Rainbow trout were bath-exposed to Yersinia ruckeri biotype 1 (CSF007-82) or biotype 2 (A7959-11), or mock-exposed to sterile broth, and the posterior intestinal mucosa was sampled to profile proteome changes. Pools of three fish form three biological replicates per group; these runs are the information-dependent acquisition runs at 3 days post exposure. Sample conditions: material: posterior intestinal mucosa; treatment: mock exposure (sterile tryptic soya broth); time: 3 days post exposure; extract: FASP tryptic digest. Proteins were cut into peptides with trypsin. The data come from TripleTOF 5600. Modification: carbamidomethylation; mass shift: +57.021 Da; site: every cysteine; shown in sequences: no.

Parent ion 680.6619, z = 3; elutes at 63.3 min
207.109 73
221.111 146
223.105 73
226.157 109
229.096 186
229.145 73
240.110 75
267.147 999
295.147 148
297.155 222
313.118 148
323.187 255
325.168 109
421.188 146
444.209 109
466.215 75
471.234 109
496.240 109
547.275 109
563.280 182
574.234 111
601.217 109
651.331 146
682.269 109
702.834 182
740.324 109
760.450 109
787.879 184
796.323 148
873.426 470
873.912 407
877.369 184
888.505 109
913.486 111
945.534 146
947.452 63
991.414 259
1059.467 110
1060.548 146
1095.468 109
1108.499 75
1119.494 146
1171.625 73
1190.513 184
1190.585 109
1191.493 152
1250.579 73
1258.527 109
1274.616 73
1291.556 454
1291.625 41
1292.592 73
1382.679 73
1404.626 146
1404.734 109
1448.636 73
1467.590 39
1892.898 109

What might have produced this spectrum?
FFGNGLITAQNHDEWYK
Posterior probability: 0.99

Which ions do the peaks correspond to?
740.324 y5; 877.369 y6; 991.414 y7; 1119.494 y8; 1190.513 y9; 1291.556 y10; 1404.626 y11; 702.834 y11^2; 787.879 y13^2; 873.426 y15^2; 1892.898 y16; 295.147 b2; 466.215 b4; 267.147 a2

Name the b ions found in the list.
b2 and b4.